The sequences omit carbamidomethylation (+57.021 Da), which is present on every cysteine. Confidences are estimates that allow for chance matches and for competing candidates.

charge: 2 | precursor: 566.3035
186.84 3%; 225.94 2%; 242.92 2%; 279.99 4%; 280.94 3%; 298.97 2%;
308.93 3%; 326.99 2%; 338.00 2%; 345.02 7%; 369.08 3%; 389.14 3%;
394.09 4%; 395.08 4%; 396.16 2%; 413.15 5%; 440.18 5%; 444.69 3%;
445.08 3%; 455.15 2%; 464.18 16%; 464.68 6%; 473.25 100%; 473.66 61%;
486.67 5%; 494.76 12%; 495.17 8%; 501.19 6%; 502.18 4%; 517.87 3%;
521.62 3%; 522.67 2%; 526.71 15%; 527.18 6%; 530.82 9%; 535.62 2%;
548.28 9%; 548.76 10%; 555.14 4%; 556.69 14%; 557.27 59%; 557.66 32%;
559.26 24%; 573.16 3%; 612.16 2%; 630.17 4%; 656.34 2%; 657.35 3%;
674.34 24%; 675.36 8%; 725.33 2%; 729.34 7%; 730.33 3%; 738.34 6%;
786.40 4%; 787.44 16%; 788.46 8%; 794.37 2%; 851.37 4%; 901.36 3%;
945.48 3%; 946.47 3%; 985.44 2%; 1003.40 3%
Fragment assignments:
b3-18	225.94
b4-18	326.99
b4	345.02
y3	389.14
b5-18	440.18
y9-18^2+	464.18
y9^2+	473.25
y10^2+	530.82
b6-18	555.14
precursor-18^2+	557.27
y5	559.26
b6	573.16
b7-18	612.16
b7	630.17
y6-18	656.34
y6-17	657.35
y6	674.34
y6 M+1	675.36
b8-18	725.33
y7	787.44
y7 M+1	788.46
y9	945.48
b10	985.44
Best candidate: ADGTLDGLNKK - 99%
Molecular formula: C47H82N14O18; Calculated monoisotopic mass: 1130.5932 Da; Mass error: -0.6 ppm; Cleavages seen: 8 of 10; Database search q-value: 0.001; Precursor neutral mass: 1130.592 Da; Residues whose order the peaks leave open: G3-T4, N9-K10

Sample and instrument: Species of origin: Rhizobium cf. leguminosarum. The sample: material: whole cell lysate; treatment: sulfoquinovose. The peptides result from digestion with trypsin. Peptides were fragmented with CID and the spectra were recorded on LTQ Orbitrap Elite. Low-resolution MS/MS; allow 0.5 m/z on fragment masses.